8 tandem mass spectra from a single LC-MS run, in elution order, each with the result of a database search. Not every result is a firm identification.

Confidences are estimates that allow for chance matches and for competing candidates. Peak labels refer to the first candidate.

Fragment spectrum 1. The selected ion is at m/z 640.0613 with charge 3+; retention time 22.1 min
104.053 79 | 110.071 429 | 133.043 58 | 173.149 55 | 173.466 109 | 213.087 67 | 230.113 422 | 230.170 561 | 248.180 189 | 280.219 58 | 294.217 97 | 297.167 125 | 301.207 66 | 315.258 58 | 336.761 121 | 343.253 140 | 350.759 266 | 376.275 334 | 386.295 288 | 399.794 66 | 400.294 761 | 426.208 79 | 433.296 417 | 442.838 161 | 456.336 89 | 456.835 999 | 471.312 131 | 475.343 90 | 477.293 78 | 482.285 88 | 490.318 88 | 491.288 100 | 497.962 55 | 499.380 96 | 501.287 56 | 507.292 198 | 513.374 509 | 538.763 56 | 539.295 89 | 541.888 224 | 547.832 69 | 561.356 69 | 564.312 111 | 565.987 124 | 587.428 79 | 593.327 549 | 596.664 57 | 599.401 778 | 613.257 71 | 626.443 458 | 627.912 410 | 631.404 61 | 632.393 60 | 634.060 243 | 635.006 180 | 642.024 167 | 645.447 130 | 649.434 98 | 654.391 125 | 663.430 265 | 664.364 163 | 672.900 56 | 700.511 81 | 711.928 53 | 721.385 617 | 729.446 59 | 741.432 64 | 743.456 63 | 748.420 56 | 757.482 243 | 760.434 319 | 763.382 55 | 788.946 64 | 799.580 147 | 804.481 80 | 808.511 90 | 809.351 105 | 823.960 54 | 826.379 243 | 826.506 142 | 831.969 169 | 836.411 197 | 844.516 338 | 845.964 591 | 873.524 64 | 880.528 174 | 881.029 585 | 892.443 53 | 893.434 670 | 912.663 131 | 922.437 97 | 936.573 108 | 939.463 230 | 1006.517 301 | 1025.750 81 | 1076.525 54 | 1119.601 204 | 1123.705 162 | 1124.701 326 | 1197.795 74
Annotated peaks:
456.84  b4^2
599.40  b7^2
400.29  b3^2
893.43  y7
721.39  y5
230.17  cleaved tag
593.33  y3
513.37  b5^2
433.30  y2
627.91  b8^2
376.28  y1
1006.52  y8
350.76  b2^2
663.43  b9^2
634.06  precursor-H2O^3
541.89  b6^2
1119.60  y9
836.41  y6
664.36  y4
799.58  b3
912.66  b4
297.17  y3^2
294.22  b1^2
700.51  b2
1025.75  b5
587.43  b1
1197.80  b7
133.04  imm(C(cam))
Best match: [TMT6plex]-K[TMT6plex]LVLLGDGAC[Carbamidomethyl]GK[TMT6plex]
Match confidence: 0.50
Also possible: [TMT6plex]-K[TMT6plex]LVIIGDGAC[Carbamidomethyl]GK[TMT6plex] 0.50
Leucine and isoleucine cannot be told apart here.
Further peaks fit a co-eluting peptide: [TMT6plex]-LQYGIVK[TMT6plex] (2+), giving b2 471.31, y2 475.34, y4 645.45, b5 804.48, y5 808.51, y6 936.57

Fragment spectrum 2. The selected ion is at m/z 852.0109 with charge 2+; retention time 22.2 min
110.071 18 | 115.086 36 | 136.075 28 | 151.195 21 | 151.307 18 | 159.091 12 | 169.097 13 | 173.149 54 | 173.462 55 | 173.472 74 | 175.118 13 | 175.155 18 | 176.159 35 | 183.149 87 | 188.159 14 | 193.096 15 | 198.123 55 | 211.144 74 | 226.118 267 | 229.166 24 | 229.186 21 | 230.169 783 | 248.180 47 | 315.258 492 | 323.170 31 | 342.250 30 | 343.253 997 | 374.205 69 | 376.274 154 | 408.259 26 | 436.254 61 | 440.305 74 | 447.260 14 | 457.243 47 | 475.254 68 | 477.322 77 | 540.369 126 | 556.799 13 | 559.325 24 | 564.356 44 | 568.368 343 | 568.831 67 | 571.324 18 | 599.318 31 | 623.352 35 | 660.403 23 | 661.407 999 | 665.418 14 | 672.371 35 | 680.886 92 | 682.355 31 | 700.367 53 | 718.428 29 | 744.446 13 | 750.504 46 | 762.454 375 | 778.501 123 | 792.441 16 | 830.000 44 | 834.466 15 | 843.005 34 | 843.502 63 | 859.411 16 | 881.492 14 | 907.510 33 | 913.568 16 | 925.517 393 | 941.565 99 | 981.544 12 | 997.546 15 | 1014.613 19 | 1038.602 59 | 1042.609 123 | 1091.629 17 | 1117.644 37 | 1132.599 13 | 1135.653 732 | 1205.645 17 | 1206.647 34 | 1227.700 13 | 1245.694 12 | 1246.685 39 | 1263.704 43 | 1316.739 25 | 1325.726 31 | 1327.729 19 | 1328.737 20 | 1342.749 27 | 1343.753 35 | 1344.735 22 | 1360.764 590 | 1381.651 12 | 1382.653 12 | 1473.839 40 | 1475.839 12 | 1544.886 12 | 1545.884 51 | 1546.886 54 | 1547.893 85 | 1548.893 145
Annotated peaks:
661.41  y4
343.25  b1
230.17  cleaved tag
1135.65  y8
1360.76  y10
315.26  a1
925.52  y6
762.45  y5
568.37  b3
226.12  int PQ
376.27  y1
540.37  a3
778.50  b5
1042.61  b7
941.57  b6
680.89  y10^2
183.15  int PI-CO
477.32  y2
211.14  int PI
440.31  b2
374.21  int PIY
475.25  int PIYT
843.50  precursor-NH3^2
436.25  int PQPI
1038.60  y7
198.12  int PQ-CO
700.37  int PQPIYT
750.50  a5
564.36  y3
1263.70  y9
1246.69  y9-NH3
1117.64  y8-H2O
672.37  y10-NH3^2
623.35  y9-H2O^2
1343.75  y10-H2O iso1
843.01  precursor-H2O^2
907.51  y6-H2O
323.17  int PQP
599.32  int PQPIY
136.08  imm(Y)
1342.75  y10-H2O
559.33  y8-H2O^2
1014.61  a7
913.57  a6
665.42  b4
744.45  y5-H2O
1245.69  y9-H2O
Best match: [TMT6plex]-LPQPIYTPSTK[TMT6plex]
Match confidence: 0.99
Protein match: Phosphoribosylaminoimidazole-succinocarboxamide synthase (CTHT_0064510, G0SEP7); Location: 143-153; Order taken from the database: none

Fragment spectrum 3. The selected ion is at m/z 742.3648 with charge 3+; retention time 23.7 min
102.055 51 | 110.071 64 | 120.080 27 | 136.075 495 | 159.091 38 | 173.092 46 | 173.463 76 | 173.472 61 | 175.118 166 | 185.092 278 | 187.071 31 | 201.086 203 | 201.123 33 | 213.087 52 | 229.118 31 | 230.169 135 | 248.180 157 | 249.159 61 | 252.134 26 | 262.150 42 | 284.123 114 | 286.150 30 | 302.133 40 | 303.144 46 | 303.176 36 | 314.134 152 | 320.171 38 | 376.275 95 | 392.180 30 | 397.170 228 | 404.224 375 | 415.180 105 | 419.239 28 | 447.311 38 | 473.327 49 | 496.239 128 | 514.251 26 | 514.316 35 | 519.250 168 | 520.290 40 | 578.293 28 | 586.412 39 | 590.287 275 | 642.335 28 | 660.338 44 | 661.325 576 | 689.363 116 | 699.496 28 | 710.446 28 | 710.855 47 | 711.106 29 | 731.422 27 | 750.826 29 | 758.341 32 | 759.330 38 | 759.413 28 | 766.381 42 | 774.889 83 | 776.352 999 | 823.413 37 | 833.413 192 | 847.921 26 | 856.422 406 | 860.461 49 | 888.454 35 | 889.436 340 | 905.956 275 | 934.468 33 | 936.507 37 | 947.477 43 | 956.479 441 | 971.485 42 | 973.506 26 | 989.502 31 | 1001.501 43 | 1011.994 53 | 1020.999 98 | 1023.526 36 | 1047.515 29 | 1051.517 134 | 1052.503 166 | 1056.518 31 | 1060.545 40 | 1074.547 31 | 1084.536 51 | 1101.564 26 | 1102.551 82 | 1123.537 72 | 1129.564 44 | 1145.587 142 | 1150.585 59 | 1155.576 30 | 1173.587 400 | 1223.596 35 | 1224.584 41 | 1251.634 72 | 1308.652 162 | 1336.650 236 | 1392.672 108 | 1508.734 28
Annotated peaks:
776.35  y7
661.33  y6
136.08  imm(Y)
956.48  y17^2
856.42  y15^2
1173.59  b11
404.22  y3
889.44  y8
185.09  b2
590.29  y5
905.96  y16^2
1336.65  b12
397.17  b4-H2O
201.09  int AE
833.41  b7
519.25  y4
1052.50  y9
175.12  y1
1308.65  a12
314.13  b3
1145.59  a11
496.24  b5-H2O
284.12  int AET-H2O
1392.67  y13
415.18  b4
1021.00  y18^2
774.89  y14^2
1102.55  b10
1123.54  y10
1011.99  y18-H2O^2
1084.54  b10-H2O
102.06  imm(E)
173.09  int AT
947.48  y17-H2O^2
1001.50  b9
766.38  y14-NH3^2
1224.58  y11
302.13  int AET
520.29  int TVYR
320.17  int YR
759.33  y7-NH3
303.18  y2
201.12  int TV
758.34  y7-H2O
1056.52  y19^2
229.12  int ID
187.07  int DA
286.15  y2-NH3
392.18  int YID
1155.58  b11-H2O
1047.52  y19-H2O^2
578.29  b11-H2O^2
419.24  int VYR
973.51  a9
514.25  b5
Best match: [Acetyl]-AAETVYRPATAYIDAADTQR
Match confidence: 0.99
Protein match: Pyrimidine-specific carbamoyl phosphate synthase-aspartate carbamoyl transferase (CTHT_0032600, G0S583); Location: 2-21; Order taken from the database: P8-A9

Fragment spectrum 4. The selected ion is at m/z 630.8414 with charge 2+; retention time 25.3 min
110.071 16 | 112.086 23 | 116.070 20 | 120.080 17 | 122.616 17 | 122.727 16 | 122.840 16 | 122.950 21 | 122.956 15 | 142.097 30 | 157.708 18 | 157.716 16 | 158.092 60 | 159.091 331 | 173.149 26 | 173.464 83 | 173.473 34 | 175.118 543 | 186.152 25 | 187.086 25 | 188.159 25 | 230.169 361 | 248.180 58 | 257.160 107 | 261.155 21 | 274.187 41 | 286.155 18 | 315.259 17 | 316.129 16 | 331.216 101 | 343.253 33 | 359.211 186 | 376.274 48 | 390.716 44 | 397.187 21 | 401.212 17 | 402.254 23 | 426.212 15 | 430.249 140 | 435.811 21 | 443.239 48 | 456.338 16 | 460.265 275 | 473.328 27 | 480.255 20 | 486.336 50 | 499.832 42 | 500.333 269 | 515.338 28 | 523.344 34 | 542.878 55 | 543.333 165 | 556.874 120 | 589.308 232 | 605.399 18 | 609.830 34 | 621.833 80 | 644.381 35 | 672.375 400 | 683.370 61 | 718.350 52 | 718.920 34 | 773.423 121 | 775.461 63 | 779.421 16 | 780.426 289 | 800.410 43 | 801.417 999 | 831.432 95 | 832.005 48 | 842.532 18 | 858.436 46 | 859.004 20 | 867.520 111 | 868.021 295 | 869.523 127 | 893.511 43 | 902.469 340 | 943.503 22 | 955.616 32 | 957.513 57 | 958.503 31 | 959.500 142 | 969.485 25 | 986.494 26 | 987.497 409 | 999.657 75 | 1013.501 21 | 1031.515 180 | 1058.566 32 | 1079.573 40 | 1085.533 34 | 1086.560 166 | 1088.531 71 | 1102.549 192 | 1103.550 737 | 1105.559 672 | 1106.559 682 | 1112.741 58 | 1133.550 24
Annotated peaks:
801.42  b5
175.12  y1
987.50  b6
672.38  b4
230.17  cleaved tag
902.47  y7
159.09  imm(W)
460.27  y3
589.31  y4
359.21  b1
1086.56  b7
543.33  b3
959.50  a6
430.25  b2
773.42  a5
257.16  y2-NH3
331.22  a1
831.43  y6
621.83  precursor-H2O^2
158.09  y1-NH3
718.35  y5
443.24  y3-NH3
274.19  y2
644.38  a4
1058.57  a7
515.34  a3
969.49  b6-H2O
402.25  a2
112.09  imm(R-NH3)
286.16  y4-H2O^2
316.13  int EW
Best match: [TMT6plex]-EALEEWVR
Match confidence: 0.99
Protein match: MICOS complex subunit (CTHT_0053080, G0SDV0); Location: 254-261; Order taken from the database: none

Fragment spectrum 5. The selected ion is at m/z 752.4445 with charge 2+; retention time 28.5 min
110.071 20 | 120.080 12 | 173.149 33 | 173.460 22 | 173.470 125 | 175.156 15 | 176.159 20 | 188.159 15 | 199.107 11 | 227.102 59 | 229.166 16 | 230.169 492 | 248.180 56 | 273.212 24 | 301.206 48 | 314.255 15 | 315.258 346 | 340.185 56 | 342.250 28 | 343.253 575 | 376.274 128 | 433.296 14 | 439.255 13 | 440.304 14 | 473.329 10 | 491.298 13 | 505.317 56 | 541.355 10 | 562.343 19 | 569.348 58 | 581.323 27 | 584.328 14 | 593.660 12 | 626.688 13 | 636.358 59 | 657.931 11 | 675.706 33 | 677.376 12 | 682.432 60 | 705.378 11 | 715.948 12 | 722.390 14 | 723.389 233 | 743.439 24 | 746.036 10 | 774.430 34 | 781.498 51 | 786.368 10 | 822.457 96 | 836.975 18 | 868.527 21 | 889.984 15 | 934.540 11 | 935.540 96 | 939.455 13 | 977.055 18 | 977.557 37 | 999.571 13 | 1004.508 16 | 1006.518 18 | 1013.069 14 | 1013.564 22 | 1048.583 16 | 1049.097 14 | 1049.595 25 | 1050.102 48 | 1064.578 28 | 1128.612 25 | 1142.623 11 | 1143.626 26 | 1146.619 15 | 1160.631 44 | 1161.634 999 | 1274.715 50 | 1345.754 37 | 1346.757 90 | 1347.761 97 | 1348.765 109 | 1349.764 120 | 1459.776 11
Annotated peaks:
1161.63  y8
343.25  b1
230.17  cleaved tag
315.26  a1
723.39  y4
376.27  y1
935.54  y6
822.46  y5
682.43  b4
636.36  y3
227.10  int PE
569.35  b3
505.32  y2
340.19  int PEL
781.50  b5
1064.58  y7
581.32  y8^2
1143.63  y8-H2O
1128.61  b8
743.44  precursor-H2O^2
868.53  b6
440.30  b2
999.57  b7
439.26  int PELV
199.11  int PE-CO
705.38  y4-H2O
541.36  a3
Best match: [TMT6plex]-IPELVSMEK[TMT6plex]
Match confidence: 0.99
Protein match: 37S ribosomal protein S35, mitochondrial (CTHT_0011390, G0S0V6); Location: 258-266; Order taken from the database: none

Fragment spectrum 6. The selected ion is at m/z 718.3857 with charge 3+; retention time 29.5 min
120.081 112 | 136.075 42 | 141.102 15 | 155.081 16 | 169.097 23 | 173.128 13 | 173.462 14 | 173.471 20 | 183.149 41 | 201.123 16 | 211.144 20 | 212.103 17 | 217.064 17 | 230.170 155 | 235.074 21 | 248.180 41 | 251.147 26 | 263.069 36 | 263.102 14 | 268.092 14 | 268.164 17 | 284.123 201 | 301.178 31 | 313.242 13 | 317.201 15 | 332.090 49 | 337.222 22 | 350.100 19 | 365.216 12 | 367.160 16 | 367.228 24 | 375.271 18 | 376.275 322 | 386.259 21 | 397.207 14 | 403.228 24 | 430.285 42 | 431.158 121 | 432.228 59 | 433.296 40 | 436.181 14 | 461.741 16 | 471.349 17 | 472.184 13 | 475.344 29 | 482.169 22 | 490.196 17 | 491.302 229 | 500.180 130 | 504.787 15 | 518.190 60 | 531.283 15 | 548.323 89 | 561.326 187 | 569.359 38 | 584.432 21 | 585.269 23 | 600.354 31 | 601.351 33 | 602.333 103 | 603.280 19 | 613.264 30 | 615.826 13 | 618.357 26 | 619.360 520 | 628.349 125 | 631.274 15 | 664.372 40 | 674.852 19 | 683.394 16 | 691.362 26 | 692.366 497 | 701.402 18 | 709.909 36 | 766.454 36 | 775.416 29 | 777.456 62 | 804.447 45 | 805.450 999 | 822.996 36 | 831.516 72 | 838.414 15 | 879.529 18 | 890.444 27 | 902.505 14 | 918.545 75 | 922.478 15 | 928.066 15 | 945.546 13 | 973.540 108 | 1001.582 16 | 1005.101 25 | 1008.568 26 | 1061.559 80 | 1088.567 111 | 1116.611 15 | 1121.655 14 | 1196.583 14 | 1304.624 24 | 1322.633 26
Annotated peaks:
805.45  b5
619.36  y3
692.37  b4
376.28  y1
491.30  y2
284.12  int PAD
561.33  b3
230.17  cleaved tag
431.16  int PADM[Oxidation]
1088.57  b8
973.54  b7
602.33  y3-NH3
918.55  y6
831.52  y5
777.46  a5
518.19  int PADM[Oxidation]S
332.09  int DM[Oxidation]S-H2O
430.29  b2
183.15  int LP-CO
664.37  a4
263.07  int DM[Oxidation]
601.35  y3-H2O
301.18  y3-H2O^2
1322.63  b10
1304.62  b10-H2O
169.10  int PA
235.07  int M[Oxidation]S
211.14  int LP
674.85  y10^2
350.10  int DM[Oxidation]S
701.40  y4-NH3
217.06  int M[Oxidation]S-H2O
201.12  int SL
1001.58  y7-CH4SO
1116.61  y8-CH4SO
141.10  int PA-CO
631.27  int PADM[Oxidation]SL
317.20  b1
397.21  int LPAD
902.51  b6
945.55  a7
173.13  int SL-CO
Best match: [TMT6plex]-SLMMLPADM[Oxidation]SLVQDK[TMT6plex]
Match confidence: 0.99
Protein match: Peroxidase (CTHT_0054130, G0SBM7); Location: 293-307; Order taken from the database: L11-V12

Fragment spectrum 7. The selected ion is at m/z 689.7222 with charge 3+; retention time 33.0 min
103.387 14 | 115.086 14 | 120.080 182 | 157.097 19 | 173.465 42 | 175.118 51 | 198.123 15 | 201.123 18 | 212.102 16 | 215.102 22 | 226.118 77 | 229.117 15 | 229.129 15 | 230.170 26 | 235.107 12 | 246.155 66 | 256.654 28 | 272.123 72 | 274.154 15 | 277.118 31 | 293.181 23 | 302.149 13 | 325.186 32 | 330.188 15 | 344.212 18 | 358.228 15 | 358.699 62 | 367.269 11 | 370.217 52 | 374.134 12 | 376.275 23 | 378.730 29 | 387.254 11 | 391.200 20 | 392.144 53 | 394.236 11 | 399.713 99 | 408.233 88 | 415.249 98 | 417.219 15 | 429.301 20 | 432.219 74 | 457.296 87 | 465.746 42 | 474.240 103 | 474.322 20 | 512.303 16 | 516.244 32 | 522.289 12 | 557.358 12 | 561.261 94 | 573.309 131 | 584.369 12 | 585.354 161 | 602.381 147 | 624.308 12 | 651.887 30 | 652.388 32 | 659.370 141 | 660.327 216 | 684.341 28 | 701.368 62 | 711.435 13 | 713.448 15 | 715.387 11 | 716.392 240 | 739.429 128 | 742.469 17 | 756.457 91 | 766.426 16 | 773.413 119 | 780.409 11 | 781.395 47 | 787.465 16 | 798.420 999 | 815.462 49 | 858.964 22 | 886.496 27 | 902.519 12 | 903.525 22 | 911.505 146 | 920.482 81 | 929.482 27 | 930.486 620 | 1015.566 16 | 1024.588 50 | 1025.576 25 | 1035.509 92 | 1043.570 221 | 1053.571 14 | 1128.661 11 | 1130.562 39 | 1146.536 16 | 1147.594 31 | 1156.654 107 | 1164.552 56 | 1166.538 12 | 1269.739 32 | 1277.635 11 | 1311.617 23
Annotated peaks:
798.42  y8
930.49  b7
716.39  b5
1043.57  b8
120.08  imm(F)
911.51  y9
659.37  b4
573.31  y6
1156.65  b9
474.24  y5
399.71  y8^2
415.25  b2
226.12  int PQ
272.12  int GVD
246.16  y2
701.37  y7
175.12  y1
1024.59  y10
815.46  b6
781.40  y8-NH3
516.24  int PFGVD
325.19  int PQV
1269.74  b10
684.34  y7-NH3
230.17  cleaved tag
215.10  int VD
391.20  y8-NH3^2
157.10  int GV
201.12  int DL-CO
344.21  b1
787.47  a6
512.30  b3
198.12  int PQ-CO
417.22  y4
229.12  int DL
229.13  y2-NH3
302.15  int PFG
1128.66  a9
387.25  a2
Best match: [TMT6plex]-NAPFGVDLLLPQVGGNAR
Match confidence: 0.99
Protein match: 2-nitropropane dioxygenase-like protein (CTHT_0038630, G0S8M6); Location: 72-89; Order taken from the database: G15-N16

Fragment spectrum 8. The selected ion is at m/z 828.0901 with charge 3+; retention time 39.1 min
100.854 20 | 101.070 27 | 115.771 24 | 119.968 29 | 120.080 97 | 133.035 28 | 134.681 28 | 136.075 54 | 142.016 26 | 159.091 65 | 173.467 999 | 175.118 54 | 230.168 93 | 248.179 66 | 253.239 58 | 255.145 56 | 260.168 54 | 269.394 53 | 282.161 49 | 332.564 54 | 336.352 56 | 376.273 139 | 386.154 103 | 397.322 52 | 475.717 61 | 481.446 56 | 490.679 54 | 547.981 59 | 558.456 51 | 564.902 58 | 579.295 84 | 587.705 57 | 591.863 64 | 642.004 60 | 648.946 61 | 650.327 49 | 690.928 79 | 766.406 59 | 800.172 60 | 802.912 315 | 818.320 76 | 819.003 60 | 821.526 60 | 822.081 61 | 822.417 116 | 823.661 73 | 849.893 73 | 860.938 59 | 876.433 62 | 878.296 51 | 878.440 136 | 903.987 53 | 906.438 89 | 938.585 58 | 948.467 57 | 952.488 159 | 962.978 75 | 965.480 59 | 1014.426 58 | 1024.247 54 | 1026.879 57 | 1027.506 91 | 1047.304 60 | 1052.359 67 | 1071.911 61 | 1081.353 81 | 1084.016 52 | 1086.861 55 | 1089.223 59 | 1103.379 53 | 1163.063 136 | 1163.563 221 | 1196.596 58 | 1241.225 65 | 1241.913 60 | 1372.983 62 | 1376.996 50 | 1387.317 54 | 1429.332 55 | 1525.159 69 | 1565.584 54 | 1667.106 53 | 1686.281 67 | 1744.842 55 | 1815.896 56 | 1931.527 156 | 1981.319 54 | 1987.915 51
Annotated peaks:
802.91  y13^2
952.49  y16^2
878.44  b6
822.42  precursor-NH3^3
120.08  imm(F)
230.17  cleaved tag
906.44  b13^2
579.30  b3
962.98  b14^2
849.89  b12^2
159.09  imm(W)
822.08  precursor-H2O^3
965.48  b7
1815.90  y15-NH3
255.15  y2-NH3
175.12  y1
650.33  b4
101.07  imm(Q)
Best match: [TMT6plex]-SFDALDSWRDEFLIQASPR
Match confidence: 0.90
Protein match: Rab small monomeric GTPase-like protein (CTHT_0065990, G0SGE1); Location: 95-113; Order taken from the database: S1-D3, L5-D6, W8-F12, Q15-P18

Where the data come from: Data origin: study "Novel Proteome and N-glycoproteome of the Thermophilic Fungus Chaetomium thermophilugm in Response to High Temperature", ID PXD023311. Sample origin: Thermochaetoides thermophila. The sample: strain: CGMCC 3.17990; material: mycelium; medium: CCM medium; time: 3 days growth; temperature: 30, 50 and 55 °C mixed in one TMT set; fraction: 7. Digestion protease: trypsin. Setup: Q Exactive Plus, HCD.